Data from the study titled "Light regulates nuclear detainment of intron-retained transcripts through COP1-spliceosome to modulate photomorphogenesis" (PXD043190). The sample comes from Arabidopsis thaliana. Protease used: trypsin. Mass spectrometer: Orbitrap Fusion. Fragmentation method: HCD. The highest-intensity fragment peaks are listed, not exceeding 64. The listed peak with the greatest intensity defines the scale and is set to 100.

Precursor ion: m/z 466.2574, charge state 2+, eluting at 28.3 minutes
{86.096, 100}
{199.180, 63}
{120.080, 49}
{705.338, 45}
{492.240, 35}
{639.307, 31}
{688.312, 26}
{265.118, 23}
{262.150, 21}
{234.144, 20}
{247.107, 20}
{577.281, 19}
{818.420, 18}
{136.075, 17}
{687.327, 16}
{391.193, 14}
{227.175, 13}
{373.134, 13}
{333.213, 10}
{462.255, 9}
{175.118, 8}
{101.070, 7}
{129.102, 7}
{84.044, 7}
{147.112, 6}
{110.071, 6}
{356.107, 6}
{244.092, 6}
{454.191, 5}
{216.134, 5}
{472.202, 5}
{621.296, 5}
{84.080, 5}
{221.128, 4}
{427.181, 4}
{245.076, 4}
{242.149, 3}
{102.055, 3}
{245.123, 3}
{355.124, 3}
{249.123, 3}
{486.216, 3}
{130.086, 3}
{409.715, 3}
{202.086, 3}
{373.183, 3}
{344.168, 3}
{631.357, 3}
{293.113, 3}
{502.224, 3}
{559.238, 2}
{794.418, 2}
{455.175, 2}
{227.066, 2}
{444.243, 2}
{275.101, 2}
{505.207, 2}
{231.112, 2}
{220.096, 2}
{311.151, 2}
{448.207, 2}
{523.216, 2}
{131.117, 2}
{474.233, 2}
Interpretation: LLQDEVSK - 99%
Modified residues: none | Elemental formula: C40H70N10O15 | Calculated mass: 930.5022 Da | Matched intensity: 59% | Bond coverage: 7 of 7 | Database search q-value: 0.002 | Protein: (thale cress) hypothetical protein (At4g39150, A0A384LIF6) | Protein positions: 235-242 | Cleavage: one end was not made by the enzyme
Peak identities:
| m/z | ion |
|---|---|
| 84.044 | imm E-H2O |
| 84.080 | imm K-NH3 |
| 86.096 | imm L/I |
| 101.070 | imm Q |
| 102.055 | imm E |
| 129.102 | y1-H2O |
| 130.086 | y1-NH3 |
| 147.112 | y1 |
| 199.180 | a2 |
| 216.134 | y2-H2O |
| 227.066 | internal-DE-H2O |
| 227.175 | b2 |
| 234.144 | y2 |
| 242.149 | internal-LQ |
| 244.092 | internal-QD |
| 245.076 | internal-DE |
| 333.213 | y3 |
| 344.168 | y6-H2O^2+ |
| 355.124 | internal-QDE-H2O |
| 373.134 | internal-QDE |
| 409.715 | y7^2+ |
| 444.243 | y4-H2O |
| 462.255 | y4 |
| 472.202 | internal-QDEV |
| 486.216 | internal-LQDE |
| 577.281 | y5 |
| 687.327 | y6-H2O |
| 688.312 | y6-NH3 |
| 705.338 | y6 |
| 818.420 | y7 |